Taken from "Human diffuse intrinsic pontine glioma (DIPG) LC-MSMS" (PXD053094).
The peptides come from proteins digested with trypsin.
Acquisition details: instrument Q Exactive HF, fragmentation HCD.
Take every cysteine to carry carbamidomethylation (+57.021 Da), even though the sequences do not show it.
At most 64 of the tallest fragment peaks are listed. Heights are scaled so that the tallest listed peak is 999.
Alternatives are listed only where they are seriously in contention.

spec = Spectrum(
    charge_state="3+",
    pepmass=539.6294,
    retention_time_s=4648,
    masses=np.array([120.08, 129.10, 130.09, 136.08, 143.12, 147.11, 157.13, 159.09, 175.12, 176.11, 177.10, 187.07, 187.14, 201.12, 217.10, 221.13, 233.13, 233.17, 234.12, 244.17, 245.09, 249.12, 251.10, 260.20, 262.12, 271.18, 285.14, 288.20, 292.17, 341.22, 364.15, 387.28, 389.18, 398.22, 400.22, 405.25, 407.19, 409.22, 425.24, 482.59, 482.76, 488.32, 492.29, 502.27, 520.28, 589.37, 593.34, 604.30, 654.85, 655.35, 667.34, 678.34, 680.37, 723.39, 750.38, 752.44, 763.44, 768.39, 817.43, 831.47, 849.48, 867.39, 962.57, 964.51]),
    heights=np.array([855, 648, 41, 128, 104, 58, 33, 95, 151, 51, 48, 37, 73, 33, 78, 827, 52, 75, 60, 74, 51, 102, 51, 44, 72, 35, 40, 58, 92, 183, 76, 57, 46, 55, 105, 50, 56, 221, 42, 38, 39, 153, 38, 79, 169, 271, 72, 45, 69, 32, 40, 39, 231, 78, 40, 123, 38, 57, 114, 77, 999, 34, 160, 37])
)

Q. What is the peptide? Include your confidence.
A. TFDYKIPYTTVLR [99%]

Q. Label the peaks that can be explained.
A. 175.12 y1; 288.20 y2; 387.28 y3; 488.32 y4; 589.37 y5; 752.44 y6; 849.48 y7; 425.24 y7²⁺; 962.57 y8; 249.12 b2; 364.15 b3; 768.39 b6; 271.18 y2-NH3; 831.47 y7-H2O; 750.38 b6-H2O; 221.13 a2; 201.12 TV internal; 292.17 YK internal; 405.25 YKI internal; 520.28 DYKI internal; 120.08 Imm-F; 136.08 Imm-Y

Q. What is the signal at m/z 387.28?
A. m/z 387.28 = y3; the last 3 residues (VLR), charge 1+.

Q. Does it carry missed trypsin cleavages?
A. The count is 1, after K5.

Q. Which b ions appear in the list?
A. b2, b3 and b6.

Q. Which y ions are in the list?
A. y1, y2, y3, y4, y5, y6, y7 and y8.